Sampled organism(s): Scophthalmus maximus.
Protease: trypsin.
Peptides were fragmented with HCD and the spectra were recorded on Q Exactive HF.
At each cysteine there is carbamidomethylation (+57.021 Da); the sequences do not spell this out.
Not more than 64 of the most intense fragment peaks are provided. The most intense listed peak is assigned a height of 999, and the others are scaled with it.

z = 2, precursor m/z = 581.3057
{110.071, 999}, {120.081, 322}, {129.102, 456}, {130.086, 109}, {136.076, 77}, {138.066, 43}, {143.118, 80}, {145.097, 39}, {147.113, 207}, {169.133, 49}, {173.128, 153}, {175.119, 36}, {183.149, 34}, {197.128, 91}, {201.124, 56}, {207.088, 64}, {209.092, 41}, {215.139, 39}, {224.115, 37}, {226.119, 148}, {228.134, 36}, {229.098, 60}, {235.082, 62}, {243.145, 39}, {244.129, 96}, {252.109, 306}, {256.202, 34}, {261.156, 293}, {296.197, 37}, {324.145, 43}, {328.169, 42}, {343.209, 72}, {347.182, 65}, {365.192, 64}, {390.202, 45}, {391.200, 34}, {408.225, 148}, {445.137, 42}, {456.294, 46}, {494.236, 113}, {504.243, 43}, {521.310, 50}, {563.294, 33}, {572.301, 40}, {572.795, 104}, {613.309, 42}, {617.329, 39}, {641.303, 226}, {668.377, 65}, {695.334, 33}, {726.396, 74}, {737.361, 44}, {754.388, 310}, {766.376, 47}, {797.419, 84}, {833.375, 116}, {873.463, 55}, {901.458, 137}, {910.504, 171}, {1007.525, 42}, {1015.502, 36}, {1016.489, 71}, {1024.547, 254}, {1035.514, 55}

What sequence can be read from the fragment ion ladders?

The precursor appears at m/z 581.3057 with charge 2+; its neutral mass is 1160.597 Da.

Reading the y ions from the C-terminus, with water plus a proton (19.018) as the start:
y1 147.113: +128.095 = K
y2 261.156: +114.043 = N
y3 408.225: +147.069 = F
y4 521.310: +113.085 = L/I
y5 668.377: +147.067 = F
y6 797.419: +129.042 = E
y7 910.504: +113.085 = L/I
y8 1024.547: +114.043 = N
Delta (MH+ - last y): 137.06 = H

b series from the N-terminal end, starting value H+ (1.007):
b2 252.109: +251.102 = a gap, perhaps H + N
b3 365.192: +113.083 = L/I
b4 494.236: +129.044 = E
b5 641.303: +147.067 = F
b6 754.388: +113.085 = L/I
b7 901.458: +147.070 = F
b8 1015.502: +114.044 = N
Whole peptide (MH+, less water) minus the last b ion: 128.09 = K

The spectrum is assigned to HNLEFLFNK, calculated mass 1160.598 Da. Telling L from I takes more than these masses.

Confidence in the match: high, 99%
Peak identities: 110.071: imm H, 120.081: imm F, 129.102: y1-H2O, 130.086: y1-NH3, 147.113: y1, 224.115: a2, 228.134: int NL, 235.082: b2-NH3, 243.145: y2-H2O, 244.129: y2-NH3, 252.109: b2, 261.156: y2, 347.182: b3-H2O, 365.192: b3, 390.202: int LEF, 391.200: y3-NH3, 408.225: y3, 494.236: b4, 504.243: int NLEF, 521.310: y4, 572.301: parent-H2O++, 572.795: parent-NH3++, 613.309: a5, 641.303: b5, 668.377: y5, 726.396: a6, 737.361: b6-NH3, 754.388: b6, 797.419: y6, 873.463: a7, 901.458: b7, 910.504: y7, 1007.525: y8-NH3, 1015.502: b8, 1024.547: y8